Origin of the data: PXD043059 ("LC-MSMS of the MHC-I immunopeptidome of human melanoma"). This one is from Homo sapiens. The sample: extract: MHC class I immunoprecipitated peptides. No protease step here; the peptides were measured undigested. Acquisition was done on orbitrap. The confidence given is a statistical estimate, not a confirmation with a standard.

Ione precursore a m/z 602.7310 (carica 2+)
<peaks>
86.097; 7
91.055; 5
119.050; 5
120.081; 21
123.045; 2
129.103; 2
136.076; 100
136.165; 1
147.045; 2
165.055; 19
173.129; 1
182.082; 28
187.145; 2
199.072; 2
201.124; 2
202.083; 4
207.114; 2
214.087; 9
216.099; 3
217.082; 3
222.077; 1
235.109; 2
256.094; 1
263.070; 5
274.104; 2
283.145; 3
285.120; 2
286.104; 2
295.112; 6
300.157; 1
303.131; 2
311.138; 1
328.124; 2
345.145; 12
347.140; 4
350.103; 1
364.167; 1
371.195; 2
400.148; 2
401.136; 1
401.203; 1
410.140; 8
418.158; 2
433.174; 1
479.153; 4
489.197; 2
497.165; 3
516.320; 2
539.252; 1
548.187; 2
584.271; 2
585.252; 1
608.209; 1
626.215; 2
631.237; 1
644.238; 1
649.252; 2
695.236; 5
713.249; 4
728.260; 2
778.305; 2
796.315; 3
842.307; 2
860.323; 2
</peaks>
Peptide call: FM[+15.9949]DSESFYY
P(correct): 0.99
Other contenders: none
PTMs: oxidation on M2; Chemical formula: C56H69N9O19S; Monoisotopic mass: 1203.4430 Da; Error: +3.7 ppm; Explained intensity: 65%; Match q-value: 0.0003; Protein: Phosphatidylinositide phosphatase SAC2 (INPP5F, Q9Y2H2); Position in protein: 170-178; Organism: Homo sapiens; Residues whose order the peaks leave open: F1-M2, S4-E5
Interpreted peaks: 136.076 is imm(Y) | 182.082 is y1 | 120.081 is imm(F) | 345.145 is y2 | 410.140 is b3 | 295.112 is b2 | 263.070 is int. M[+15.9949]D | 695.236 is b6-H2O | 713.249 is b6 | 796.315 is b7-CH4SO | 283.145 is int. FY-CO | 217.082 is int. SE | 626.215 is b5 | 235.109 is int. SF | 649.252 is b6-CH4SO | 842.307 is b7-H2O | 860.323 is b7 | 199.072 is int. SE-H2O | 207.114 is int. SF-CO | 608.209 is b5-H2O | 311.138 is int. FY | 433.174 is b4-CH4SO | 350.103 is int. M[+15.9949]DS